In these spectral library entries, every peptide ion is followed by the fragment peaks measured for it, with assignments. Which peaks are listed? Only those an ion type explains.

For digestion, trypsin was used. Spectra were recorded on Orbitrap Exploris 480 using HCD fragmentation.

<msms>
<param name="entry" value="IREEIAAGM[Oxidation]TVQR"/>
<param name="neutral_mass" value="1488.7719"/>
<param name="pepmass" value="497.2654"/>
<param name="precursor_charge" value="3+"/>
<mzs>127.09 173.13 175.12 183.11 201.12 205.06 264.64 286.15 303.17 316.66 345.17 402.24 485.28 503.29 528.27 586.32 613.36 641.36 643.34 650.32 684.40 689.33 707.34 712.39 714.39 755.43 760.37 778.38 783.43 785.42 840.45</mzs>
<intensities>18.1 20.6 36.5 10.7 12.9 14.0 9.2 13.5 44.1 22.1 20.4 41.7 14.4 92.3 83.3 14.4 13.0 90.8 65.4 20.8 18.3 12.2 62.2 100.0 50.6 19.2 9.3 45.4 42.9 12.4 49.8</intensities>
<annotation>"b2-NH3^2+" "internal TV-CO" "y1" "internal TV-H2O" "internal TV" "internal GM[Oxidation]" "b4^2+" "y2-NH3" "y2" "y5-H2O^2+" "y6-H2O^2+" "y3" "y4-H2O" "y4" "b4" "y5-CH4SO" "a5" "b5" "y6-CH4SO" "y5" "a6" "y6-H2O" "y6" "b6" "y7-CH4SO" "a7" "y7-H2O" "y7" "b7" "y8-CH4SO" "b8"</annotation>
</msms>
Confidence: near certain

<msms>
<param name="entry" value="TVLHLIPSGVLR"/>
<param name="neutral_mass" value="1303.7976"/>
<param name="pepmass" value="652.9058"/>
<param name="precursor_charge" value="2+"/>
<mzs>173.13 175.12 201.12 223.15 251.15 364.23 423.27 451.26 477.31 496.30 552.84 564.35 611.34 628.38 677.43 741.46 854.54 991.60 1104.68</mzs>
<intensities>20.5 28.4 31.1 9.9 30.7 14.2 12.1 27.9 5.6 35.2 19.4 33.3 5.4 100.0 12.4 64.1 60.7 24.4 12.1</intensities>
<annotation>"a2" "y1" "b2" "internal LH-CO" "internal LH" "internal LHL" "a4" "b4" "internal LHLI" "y9^2+" "y10^2+" "b5" "y6-NH3" "y6" "b6" "y7" "y8" "y9" "y10"</annotation>
</msms>
Confidence: near certain

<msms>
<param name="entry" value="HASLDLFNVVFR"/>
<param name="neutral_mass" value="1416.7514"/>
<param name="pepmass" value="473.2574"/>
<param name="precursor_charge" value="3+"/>
<mzs>120.08 175.12 209.10 421.25 520.32 524.24 634.36 637.33</mzs>
<intensities>100.0 16.9 11.2 41.0 20.0 30.7 38.7 33.7</intensities>
<annotation>"immonium F" "y1" "b2" "y3" "y4" "b5" "y5" "b6"</annotation>
</msms>
Confidence: near certain

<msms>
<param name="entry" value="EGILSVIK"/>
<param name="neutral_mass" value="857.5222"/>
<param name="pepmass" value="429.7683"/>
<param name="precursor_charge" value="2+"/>
<mzs>129.10 130.09 147.11 169.06 187.07 187.11 260.19 282.14 282.18 300.19 359.26 446.29 559.37 672.46 729.48</mzs>
<intensities>13.8 27.9 48.5 10.7 9.5 8.4 41.2 10.8 16.9 18.0 17.5 100.0 73.4 12.4 12.4</intensities>
<annotation>"y1-H2O" "y1-NH3" "y1" "b2-H2O" "b2" "internal SV" "y2" "b3-H2O" "internal LSV-H2O" "internal LSV" "y3" "y4" "y5" "y6" "y7"</annotation>
</msms>
Confidence: near certain